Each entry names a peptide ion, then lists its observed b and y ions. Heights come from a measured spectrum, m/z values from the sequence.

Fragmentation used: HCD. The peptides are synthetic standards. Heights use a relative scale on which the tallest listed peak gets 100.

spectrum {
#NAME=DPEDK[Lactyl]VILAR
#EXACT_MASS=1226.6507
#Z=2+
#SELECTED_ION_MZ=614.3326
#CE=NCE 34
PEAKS
175.119|42 <y1>
213.087|30 <b2>
246.156|32 <y2>
342.130|31 <b3>
359.240|48 <y3>
386.258|4 <y6^2>
457.157|18 <b4>
472.324|71 <y4>
556.819|34 <y9^2>
571.393|77 <y5>
657.273|18 <b5>
756.341|13 <b6>
771.509|61 <y6>
869.425|3 <b7>
886.536|100 <y7>
1015.578|69 <y8>
}

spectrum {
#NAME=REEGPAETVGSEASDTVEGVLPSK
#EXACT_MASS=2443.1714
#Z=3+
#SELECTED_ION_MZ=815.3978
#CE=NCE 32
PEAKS
147.113|30 <y1>
208.100|2 <b3^2>
234.145|13 <y2>
320.656|6 <b6^2>
331.198|100 <y3>
385.177|6 <b7^2>
415.194|7 <b3>
435.701|27 <b8^2>
444.282|48 <y4>
472.215|9 <b4>
513.746|1 <b10^2>
543.350|4 <y5>
566.298|3 <y11^2>
600.372|23 <y6>
640.305|20 <b6>
729.414|19 <y7>
758.332|6 <b15^2>
769.348|37 <b7>
808.855|15 <b16^2>
828.483|20 <y8>
858.390|1 <b17^2>
870.395|31 <b8>
929.530|6 <y9>
938.463|8 <y19^2>
969.464|43 <b9>
1015.500|1 <y21^2>
1026.485|26 <b10>
1044.557|19 <y10>
1057.498|3 <b21^2>
1106.024|1 <b22^2>
1113.517|4 <b11>
1202.626|13 <y12>
1242.560|14 <b12>
1418.701|6 <y14>
1475.722|1 <y15>
1616.703|4 <b16>
}

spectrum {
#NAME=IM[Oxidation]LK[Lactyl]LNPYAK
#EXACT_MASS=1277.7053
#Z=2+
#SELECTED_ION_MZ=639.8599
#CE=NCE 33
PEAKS
147.113|28 <y1>
218.150|24 <y2>
261.127|61 <b2>
374.211|14 <b3>
381.213|9 <y3>
478.266|90 <y4>
574.327|14 <b4>
592.309|41 <y5>
705.393|53 <y6>
801.454|10 <b6>
905.509|56 <y7>
1018.593|100 <y8>
1165.629|12 <y9>
}

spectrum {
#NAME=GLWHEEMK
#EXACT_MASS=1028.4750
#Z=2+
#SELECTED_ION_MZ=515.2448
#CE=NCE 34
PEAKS
147.113|46 <y1>
171.113|16 <b2>
278.153|51 <y2>
312.150|2 <b5^2>
337.152|18 <y5^2>
357.192|1 <b3>
407.196|14 <y3>
430.192|43 <y6^2>
486.734|5 <y7^2>
494.251|10 <b4>
536.238|45 <y4>
623.294|19 <b5>
673.297|100 <y5>
752.336|37 <b6>
859.377|59 <y6>
883.377|7 <b7>
}

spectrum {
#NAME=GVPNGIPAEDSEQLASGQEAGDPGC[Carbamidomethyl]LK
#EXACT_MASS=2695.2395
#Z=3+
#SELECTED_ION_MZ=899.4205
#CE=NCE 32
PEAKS
147.113|5 <y1>
254.150|1 <b3>
260.197|2 <y2>
287.655|1 <y5^2>
368.193|1 <b4>
409.197|3 <y8^2>
420.228|4 <y3>
425.214|3 <b5>
477.249|2 <y4>
538.298|28 <b6>
574.302|100 <y5>
635.351|1 <b7>
689.329|4 <y6>
701.835|2 <y14^2>
706.388|1 <b8>
746.350|21 <y7>
817.387|20 <y8>
835.431|1 <b9>
873.902|1 <y17^2>
946.430|12 <y9>
1074.488|5 <y10>
1079.981|5 <y21^2>
1131.510|10 <y11>
1166.532|2 <b12>
1218.542|4 <y12>
1289.579|12 <y13>
1294.591|3 <b13>
1402.663|2 <y14>
1478.712|1 <b15>
1746.796|1 <y17>
}

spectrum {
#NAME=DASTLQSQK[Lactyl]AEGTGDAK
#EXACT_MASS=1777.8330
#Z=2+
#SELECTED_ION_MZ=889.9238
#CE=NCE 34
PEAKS
147.113|19 <y1>
187.071|52 <b2>
218.150|46 <y2>
274.103|23 <b3>
333.177|8 <y3>
375.151|19 <b4>
390.198|30 <y4>
488.235|13 <b5>
491.246|19 <y5>
548.267|87 <y6>
616.294|10 <b6>
646.310|4 <y12^2>
677.310|54 <y7>
703.326|6 <b7>
748.347|87 <y8>
831.384|4 <b8>
948.463|59 <y9>
1076.522|19 <y10>
1163.554|100 <y11>
1291.612|41 <y12>
1404.697|20 <y13>
1505.744|5 <y14>
}

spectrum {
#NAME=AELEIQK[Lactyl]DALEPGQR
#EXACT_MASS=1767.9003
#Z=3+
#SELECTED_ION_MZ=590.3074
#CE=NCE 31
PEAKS
175.119|45 <y1>
201.087|23 <b2>
229.130|21 <y4^2>
293.651|2 <y5^2>
303.178|5 <y2>
314.171|5 <b3>
360.199|9 <y3>
443.214|17 <b4>
457.252|100 <y4>
500.253|1 <b8^2>
556.298|12 <b5>
586.294|18 <y5>
607.312|4 <y10^2>
663.854|2 <y11^2>
684.356|7 <b6>
699.378|20 <y6>
728.376|3 <y12^2>
770.416|17 <y7>
885.442|8 <y8>
999.499|3 <b8>
1070.536|6 <b9>
1085.559|3 <y9>
}